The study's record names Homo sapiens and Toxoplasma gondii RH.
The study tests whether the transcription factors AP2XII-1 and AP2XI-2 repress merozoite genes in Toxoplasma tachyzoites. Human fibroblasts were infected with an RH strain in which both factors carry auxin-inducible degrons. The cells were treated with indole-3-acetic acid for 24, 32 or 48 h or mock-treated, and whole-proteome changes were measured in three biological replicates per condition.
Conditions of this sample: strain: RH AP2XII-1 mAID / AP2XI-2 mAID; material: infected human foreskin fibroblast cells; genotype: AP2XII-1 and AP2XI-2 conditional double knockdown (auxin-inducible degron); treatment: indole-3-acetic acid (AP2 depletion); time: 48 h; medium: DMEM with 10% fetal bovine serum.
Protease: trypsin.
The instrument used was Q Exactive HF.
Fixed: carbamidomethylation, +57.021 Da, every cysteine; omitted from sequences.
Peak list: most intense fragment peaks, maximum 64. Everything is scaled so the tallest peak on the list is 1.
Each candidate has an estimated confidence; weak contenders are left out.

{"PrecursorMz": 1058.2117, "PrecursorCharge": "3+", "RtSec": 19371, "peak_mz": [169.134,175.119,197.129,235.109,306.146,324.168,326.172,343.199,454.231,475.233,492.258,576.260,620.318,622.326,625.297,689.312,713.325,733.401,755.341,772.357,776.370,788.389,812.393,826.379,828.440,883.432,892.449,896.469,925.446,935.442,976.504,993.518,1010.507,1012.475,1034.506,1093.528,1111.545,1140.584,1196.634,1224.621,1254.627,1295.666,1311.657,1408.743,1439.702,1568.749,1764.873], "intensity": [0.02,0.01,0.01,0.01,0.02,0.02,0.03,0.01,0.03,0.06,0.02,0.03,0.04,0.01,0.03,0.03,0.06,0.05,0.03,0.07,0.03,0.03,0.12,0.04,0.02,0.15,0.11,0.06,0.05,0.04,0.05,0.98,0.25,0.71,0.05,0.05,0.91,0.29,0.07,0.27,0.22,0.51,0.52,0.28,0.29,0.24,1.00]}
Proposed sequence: SVHPYEVAEVIALPVEQGNFPYLQW[Dioxidation]VR (fairly high)
Modifications: dioxidation on W25
Elemental formula: C148H218N36O42
Monoisotopic mass: 3171.6029 Da
Error: +3.3 ppm
Explained intensity: 90%
Backbone bonds with an ion: 20 of 26
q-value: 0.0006
Protein match: Protein CutA (CUTA, O60888)
Ion assignments: 169.134 (int PV-CO); 175.119 (y1); 197.129 (int PV); 324.168 (b3); 326.172 (int PVE); 454.231 (int PVEQ); 475.233 (y3-NH3); 492.258 (y3); 620.318 (y4); 625.297 (int PVEQGN); 689.312 (int PYEVAE); 713.325 (b6); 733.401 (y5); 776.370 (y12-NH3^2); 812.393 (b7); 883.432 (b8); 896.469 (y6); 993.518 (y7); 1012.475 (b9); 1093.528 (b10-H2O); 1111.545 (b10); 1140.584 (y8); 1196.634 (a11); 1224.621 (b11); 1254.627 (y9); 1295.666 (b12); 1311.657 (y10); 1408.743 (b13); 1439.702 (y11); 1568.749 (y12); 1764.873 (y14)